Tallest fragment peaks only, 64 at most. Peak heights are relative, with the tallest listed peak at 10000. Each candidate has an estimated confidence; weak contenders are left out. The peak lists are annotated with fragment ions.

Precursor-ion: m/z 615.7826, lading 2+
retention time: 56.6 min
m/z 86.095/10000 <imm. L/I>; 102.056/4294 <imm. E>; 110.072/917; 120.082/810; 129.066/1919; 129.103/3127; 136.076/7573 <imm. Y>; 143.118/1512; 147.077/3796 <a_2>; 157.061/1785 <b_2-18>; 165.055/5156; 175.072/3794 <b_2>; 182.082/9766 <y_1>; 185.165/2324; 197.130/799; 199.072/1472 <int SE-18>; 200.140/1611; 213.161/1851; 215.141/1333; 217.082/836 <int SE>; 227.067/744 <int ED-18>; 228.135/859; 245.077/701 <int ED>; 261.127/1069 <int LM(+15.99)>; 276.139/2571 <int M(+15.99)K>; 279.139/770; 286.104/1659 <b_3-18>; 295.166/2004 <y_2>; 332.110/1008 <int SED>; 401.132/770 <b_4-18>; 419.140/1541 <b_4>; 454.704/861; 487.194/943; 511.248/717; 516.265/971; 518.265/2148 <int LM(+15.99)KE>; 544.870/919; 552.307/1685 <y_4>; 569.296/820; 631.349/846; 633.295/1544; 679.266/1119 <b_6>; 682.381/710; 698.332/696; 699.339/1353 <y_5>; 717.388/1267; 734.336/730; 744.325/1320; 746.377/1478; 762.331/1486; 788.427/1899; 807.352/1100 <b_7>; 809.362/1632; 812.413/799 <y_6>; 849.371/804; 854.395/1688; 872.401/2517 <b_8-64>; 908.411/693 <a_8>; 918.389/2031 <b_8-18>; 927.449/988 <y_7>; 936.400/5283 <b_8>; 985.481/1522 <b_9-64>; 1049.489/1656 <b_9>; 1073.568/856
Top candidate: SSEDLM(+15.99)KELY, near certain
Modified residues: oxidation on M6; Formula: C52H83N11O21S; Calculated mass: 1229.5486 Da; Precursor mass error: +1.7 ppm; Share of listed intensity explained: 63%; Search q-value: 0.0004; Protein's organism: Homo sapiens; Residues the ladder does not order: none

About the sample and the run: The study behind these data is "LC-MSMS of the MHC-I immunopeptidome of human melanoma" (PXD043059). This sample is of Homo sapiens origin. Experimental condition: extract: MHC class I immunoprecipitated peptides. Digestion protocol: none (no protease). Measured on orbitrap.